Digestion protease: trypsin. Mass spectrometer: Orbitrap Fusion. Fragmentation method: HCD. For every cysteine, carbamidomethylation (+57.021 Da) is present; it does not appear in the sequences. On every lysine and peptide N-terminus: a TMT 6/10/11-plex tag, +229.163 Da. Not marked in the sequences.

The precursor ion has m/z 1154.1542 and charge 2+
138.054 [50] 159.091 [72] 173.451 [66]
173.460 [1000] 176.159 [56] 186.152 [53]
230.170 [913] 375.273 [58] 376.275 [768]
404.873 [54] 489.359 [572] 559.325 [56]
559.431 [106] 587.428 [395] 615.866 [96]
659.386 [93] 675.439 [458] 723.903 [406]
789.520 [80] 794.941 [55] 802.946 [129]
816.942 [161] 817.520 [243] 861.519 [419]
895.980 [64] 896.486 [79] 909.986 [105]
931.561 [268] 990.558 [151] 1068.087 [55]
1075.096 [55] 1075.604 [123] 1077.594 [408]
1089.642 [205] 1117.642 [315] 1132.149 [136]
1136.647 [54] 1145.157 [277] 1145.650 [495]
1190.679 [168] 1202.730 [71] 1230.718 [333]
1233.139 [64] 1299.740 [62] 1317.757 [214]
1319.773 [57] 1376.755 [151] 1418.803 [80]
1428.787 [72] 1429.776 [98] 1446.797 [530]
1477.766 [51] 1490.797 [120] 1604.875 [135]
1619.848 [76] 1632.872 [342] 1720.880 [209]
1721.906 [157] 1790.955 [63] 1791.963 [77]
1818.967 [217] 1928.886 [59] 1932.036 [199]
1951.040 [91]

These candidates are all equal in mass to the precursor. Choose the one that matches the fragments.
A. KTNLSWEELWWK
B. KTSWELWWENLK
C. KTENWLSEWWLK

Answer: C
Matched ions (b and y): 11 for A, 8 for B and 26 for C.

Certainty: secure, 99%
Peak assignments:
159.091 → Imm-W
230.170 → tag ion
376.275 → y1
489.359 → y2
559.431 → a1
587.428 → b1
615.866 → b6^2
659.386 → b7^2
675.439 → y3
723.903 → b8^2
789.520 → a3
816.942 → b9^2
817.520 → b3
861.519 → y4
909.986 → b10^2
931.561 → b4
990.558 → y5
1077.594 → y6
1089.642 → a5
1117.642 → b5
1145.157 → precursor-H2O^2
1145.650 → precursor-NH3^2
1190.679 → y7
1202.730 → a6
1230.718 → b6
1299.740 → b7-H2O
1317.757 → b7
1376.755 → y8
1418.803 → a8
1428.787 → b8-H2O
1429.776 → b8-NH3
1446.797 → b8
1490.797 → y9
1604.875 → a9
1619.848 → y10
1632.872 → b9
1720.880 → y11
1790.955 → a10
1791.963 → a10 13C
1818.967 → b10
1932.036 → b11